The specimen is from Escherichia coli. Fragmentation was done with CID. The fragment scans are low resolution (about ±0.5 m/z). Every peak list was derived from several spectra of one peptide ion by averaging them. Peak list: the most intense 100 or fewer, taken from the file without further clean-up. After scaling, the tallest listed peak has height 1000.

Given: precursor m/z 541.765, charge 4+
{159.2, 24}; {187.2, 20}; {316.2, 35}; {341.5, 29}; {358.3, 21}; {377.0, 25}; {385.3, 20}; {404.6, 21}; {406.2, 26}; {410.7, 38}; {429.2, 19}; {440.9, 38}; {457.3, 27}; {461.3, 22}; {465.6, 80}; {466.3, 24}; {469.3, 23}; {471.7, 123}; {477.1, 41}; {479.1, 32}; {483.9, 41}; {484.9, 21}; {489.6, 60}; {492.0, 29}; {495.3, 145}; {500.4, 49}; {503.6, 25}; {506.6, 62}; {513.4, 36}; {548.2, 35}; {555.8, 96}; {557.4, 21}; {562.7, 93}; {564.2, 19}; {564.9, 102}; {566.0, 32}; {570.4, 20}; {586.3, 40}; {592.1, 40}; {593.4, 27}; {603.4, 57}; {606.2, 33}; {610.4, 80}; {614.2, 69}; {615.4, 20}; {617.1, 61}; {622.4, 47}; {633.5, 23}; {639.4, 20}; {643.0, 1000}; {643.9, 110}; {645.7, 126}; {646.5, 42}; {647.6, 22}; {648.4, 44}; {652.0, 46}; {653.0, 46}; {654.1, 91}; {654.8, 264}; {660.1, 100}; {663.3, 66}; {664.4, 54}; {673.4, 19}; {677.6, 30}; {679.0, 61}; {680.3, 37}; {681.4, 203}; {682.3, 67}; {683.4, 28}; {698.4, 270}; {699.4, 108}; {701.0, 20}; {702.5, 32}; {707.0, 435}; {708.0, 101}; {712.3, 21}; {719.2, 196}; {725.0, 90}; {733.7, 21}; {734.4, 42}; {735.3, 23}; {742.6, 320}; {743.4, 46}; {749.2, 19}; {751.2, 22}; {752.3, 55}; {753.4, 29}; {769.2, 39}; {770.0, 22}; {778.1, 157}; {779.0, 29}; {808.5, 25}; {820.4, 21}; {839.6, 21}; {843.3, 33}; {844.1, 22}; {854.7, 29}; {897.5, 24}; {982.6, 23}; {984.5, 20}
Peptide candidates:
1. SVEYMAAQGVEHLYEVGPGK 0.99
Formula: C96H146N24O31S; Explained intensity: 46%; Source protein: Malonyl CoA-acyl carrier protein transacylase (fabD, P0AAI9); Protein positions: 260-279; Organism: Escherichia coli; Stretches of unproven order: S1-V2, G9-V10, E11-Y14, G17-K20
Interpreted peaks: [(316.2, "b3"), (358.3, "y4"), (457.3, "y5"), (471.7, "y13(3+)"), (495.3, "y14(3+)"), (555.8, "y10-H2O(2+)"), (562.7, "y16(3+)"), (564.9, "y10(2+)"), (586.3, "y6"), (610.4, "b5"), (643.0, "y12(2+)"), (660.1, "y18(3+)"), (681.4, "b6"), (682.3, "b6 iso1"), (707.0, "y13(2+)"), (742.6, "y14(2+)"), (752.3, "b7"), (753.4, "b7 iso1"), (778.1, "y15(2+)")]